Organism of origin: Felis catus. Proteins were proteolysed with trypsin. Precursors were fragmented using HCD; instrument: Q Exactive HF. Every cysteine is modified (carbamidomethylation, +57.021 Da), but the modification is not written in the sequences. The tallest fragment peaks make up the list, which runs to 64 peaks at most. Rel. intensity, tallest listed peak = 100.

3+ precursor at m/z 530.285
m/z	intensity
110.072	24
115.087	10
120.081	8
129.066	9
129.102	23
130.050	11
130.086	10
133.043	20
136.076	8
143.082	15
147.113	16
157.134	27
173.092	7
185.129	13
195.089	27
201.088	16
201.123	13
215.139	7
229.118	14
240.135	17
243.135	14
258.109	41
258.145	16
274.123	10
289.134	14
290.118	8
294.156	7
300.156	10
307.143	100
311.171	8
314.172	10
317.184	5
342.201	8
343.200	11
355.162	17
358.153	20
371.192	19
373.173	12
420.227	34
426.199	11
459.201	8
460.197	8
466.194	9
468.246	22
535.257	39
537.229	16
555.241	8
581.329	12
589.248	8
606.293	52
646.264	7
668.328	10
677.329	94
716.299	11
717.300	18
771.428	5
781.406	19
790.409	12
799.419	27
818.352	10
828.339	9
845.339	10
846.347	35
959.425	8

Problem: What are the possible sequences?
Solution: EKDILEAIAADLCK
Posterior probability: 0.99

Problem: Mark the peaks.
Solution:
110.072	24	unknown
115.087	10	AA-CO internal
120.081	8	unknown
129.066	9	unknown
129.102	23	y1-H2O
130.050	11	unknown
130.086	10	y1-NH3
133.043	20	imm(C(cam))
136.076	8	unknown
143.082	15	AA internal
147.113	16	y1
157.134	27	AI-CO internal
173.092	7	EA-CO internal
185.129	13	AI internal
195.089	27	unknown
201.088	16	EA internal
201.123	13	DI-CO internal
215.139	7	LE-CO internal
229.118	14	DI internal
240.135	17	b2-H2O
243.135	14	LE internal
258.109	41	AAD internal
258.145	16	b2
274.123	10	LC internal
289.134	14	y2-H2O
290.118	8	y2-NH3
294.156	7	unknown
300.156	10	ADL internal
307.143	100	y2
311.171	8	unknown
314.172	10	LEA internal
317.184	5	unknown
342.201	8	DIL internal
343.200	11	unknown
355.162	17	b3-H2O
358.153	20	unknown
371.192	19	IAAD internal
373.173	12	b3
420.227	34	y3
426.199	11	unknown
459.201	8	unknown
460.197	8	unknown
466.194	9	unknown
468.246	22	b4-H2O
535.257	39	y4
537.229	16	unknown
555.241	8	unknown
581.329	12	b5-H2O
589.248	8	unknown
606.293	52	y5
646.264	7	unknown
668.328	10	unknown
677.329	94	y6
716.299	11	unknown
717.300	18	unknown
771.428	5	a7
781.406	19	b7-H2O
790.409	12	y7
799.419	27	b7
818.352	10	unknown
828.339	9	unknown
845.339	10	unknown
846.347	35	unknown
959.425	8	unknown

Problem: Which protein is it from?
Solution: Aldehyde dehydrogenase (ALDH3A2, A0ABI7XY13), residues 38 to 51.

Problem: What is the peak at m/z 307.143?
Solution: The ion y2 accounts for m/z 307.143: the last 2 residues (CK), charge 1+.